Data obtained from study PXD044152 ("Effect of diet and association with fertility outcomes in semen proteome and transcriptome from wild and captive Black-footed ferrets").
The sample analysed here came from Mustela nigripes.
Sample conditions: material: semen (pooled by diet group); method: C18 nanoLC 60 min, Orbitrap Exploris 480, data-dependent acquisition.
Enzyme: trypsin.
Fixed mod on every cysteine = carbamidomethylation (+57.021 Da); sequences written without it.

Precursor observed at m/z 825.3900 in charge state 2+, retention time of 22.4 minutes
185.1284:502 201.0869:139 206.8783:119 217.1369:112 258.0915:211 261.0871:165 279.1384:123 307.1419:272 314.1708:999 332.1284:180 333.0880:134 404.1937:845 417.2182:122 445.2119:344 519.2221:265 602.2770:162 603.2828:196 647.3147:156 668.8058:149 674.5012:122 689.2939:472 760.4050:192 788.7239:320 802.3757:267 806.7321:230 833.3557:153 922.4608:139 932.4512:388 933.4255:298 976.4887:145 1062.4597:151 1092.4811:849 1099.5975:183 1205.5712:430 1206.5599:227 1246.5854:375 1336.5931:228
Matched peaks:
mz,ion
307.1419,y2 +CK
404.1937,y3 +P
519.2221,y4 +D
647.3147,y5 +K
760.4050,y6 +L
932.4512,y8 +GD
1092.4811,y9 +C
1205.5712,y10 +I
603.2828,y10++
1336.5931,y11 +M
668.8058,y11++
185.1284,b2 +LA
314.1708,b3 +E
445.2119,b4 +M
1246.5854,b11
417.2182,a4
201.0869,int AE
258.0915,int PC
332.1284,int AEM
333.0880,int CGD
Sequences that fit: {"LAEMICGDLKDPCK": "very strong, 99%"}
PTMs: only the fixed ones
Monoisotopic mass: 1648.7623 Da
Precursor mass error: +1.9 ppm
Explained intensity: 67%
Bonds covered: 10 of 13
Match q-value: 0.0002
Protein: Kunitz-type protease inhibitor 4 (SPINT4, A0A8U0MLH5)
Observed mass: 1648.765 Da
Residues the ladder does not order: L1-A2, G7-D8, C13-K14